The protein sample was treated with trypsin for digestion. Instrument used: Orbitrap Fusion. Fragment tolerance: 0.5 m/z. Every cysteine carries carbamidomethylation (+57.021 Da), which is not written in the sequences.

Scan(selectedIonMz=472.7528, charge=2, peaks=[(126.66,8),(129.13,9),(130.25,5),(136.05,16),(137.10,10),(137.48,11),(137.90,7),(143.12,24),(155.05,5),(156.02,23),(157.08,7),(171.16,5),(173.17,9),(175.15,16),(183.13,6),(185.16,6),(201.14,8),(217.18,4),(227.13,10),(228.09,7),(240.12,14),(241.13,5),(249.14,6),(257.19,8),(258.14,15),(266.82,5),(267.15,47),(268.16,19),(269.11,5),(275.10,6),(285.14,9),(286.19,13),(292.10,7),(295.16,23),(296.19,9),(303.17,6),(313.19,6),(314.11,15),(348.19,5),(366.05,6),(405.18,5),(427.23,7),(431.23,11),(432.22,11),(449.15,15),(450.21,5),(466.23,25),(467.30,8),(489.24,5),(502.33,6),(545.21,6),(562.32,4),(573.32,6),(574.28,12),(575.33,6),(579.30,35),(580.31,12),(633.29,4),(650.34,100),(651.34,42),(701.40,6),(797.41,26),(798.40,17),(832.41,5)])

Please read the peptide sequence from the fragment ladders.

The precursor ion at m/z 472.7528 carries charge 2+, so its neutral mass is 943.491 Da.

With water plus a proton (19.018) as the starting point, the y ladder from the C-terminus reads:
y1 175.15: +156.13 = R
y2 303.17: +128.02 = K/Q
y3 466.23: +163.06 = Y
y4 579.30: +113.07 = L/I
y5 650.34: +71.04 = A
y6 797.41: +147.07 = F
Step from the last y ion to MH+: 147.09 = F

The b series goes from the N-terminus, and its starting value is a proton (1.007):
b2 295.16: +294.15 = tentatively F + F, or F + M(+15.99), or M + Y, or M(+15.99) + M(+15.99), order unknown
b3 366.05: +70.89 = A

Peptide matched to the spectrum: FFALYQR, computed mass 943.492 Da. The masses do not tell L from I or K from Q, so that choice is not read from the ladders.

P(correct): 99%
Explained peaks:
175.15  y1
303.17  y2
466.23  y3
579.30  y4
650.34  y5
797.41  y6
295.16  b2
366.05  b3
285.14  y2-H2O
286.19  y2-NH3
449.15  y3-NH3
562.32  y4-NH3
633.29  y5-NH3
348.19  b3-H2O
267.15  a2
136.05  Y immonium
450.21  y3-NH3 isotope
467.30  y3 isotope
580.31  y4 isotope
651.34  y5 isotope
798.40  y6 isotope